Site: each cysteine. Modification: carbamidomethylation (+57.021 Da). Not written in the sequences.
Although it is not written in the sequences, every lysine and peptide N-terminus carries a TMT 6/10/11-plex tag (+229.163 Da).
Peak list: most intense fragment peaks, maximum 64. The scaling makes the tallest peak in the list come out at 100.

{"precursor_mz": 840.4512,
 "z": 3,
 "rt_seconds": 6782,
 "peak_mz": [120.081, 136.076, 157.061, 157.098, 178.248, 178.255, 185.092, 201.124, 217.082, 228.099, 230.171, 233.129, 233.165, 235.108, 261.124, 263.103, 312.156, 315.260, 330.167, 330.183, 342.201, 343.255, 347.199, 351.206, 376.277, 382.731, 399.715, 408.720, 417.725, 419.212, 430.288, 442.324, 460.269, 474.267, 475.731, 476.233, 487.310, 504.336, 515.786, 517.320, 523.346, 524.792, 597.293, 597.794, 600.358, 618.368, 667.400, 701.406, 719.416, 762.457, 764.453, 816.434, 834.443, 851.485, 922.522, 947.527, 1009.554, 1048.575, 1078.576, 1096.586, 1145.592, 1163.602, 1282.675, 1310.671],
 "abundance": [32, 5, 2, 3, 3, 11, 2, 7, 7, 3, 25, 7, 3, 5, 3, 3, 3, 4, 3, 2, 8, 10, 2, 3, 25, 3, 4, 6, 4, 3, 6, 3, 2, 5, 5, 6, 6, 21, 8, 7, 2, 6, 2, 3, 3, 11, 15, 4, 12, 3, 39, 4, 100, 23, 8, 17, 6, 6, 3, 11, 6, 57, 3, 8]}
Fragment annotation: 120.081 [Imm-F], 136.076 [Imm-Y], 157.098 [int. SP-CO], 185.092 [int. SP], 201.124 [int. LS], 217.082 [int. TD], 230.171 [cleaved tag], 233.129 [int. PY-CO], 235.108 [int. DF-CO], 261.124 [int. PY], 263.103 [int. DF], 312.156 [int. TDI-H2O], 315.260 [a1], 330.167 [int. TDI], 343.255 [b1], 376.277 [y1], 382.731 [y4^2], 430.288 [b2], 487.310 [y2-NH3], 504.336 [y2], 517.320 [b3], 600.358 [b4-H2O], 618.368 [b4], 667.400 [y3], 701.406 [b5-H2O], 719.416 [b5], 764.453 [y4], 816.434 [b6-H2O], 834.443 [b6], 851.485 [y5], 922.522 [y6], 947.527 [b7], 1009.554 [y7], 1048.575 [b8], 1078.576 [y8-H2O], 1096.586 [y8], 1145.592 [b9-H2O], 1163.602 [b9], 1282.675 [a10], 1310.671 [b10]
Peptide matches:
#1 LSSTTDITDFLSSASPYQK | secure, 99%
Molecular formula: C106[13C]8H181N23[15N]2O38 | Theoretical neutral mass: 2518.3208 Da | Share of listed intensity explained: 84% | Bonds covered: 18 of 18 | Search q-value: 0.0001 | Protein match: RNA binding S1 domain protein (Dhaf_2903, B8FYK3) | Protein positions: 128-146 | Precursor neutral mass: 2518.332 Da

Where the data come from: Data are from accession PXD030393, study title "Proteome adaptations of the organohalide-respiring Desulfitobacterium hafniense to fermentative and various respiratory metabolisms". The sample is from Desulfitobacterium hafniense DCB-2. Recorded for this sample: strain: DCB-2; material: cells; extract: OFF-Gel peptide fraction; fraction: 01. Protease for the digest: trypsin. Instrument: Orbitrap Fusion Lumos (fragmentation by HCD).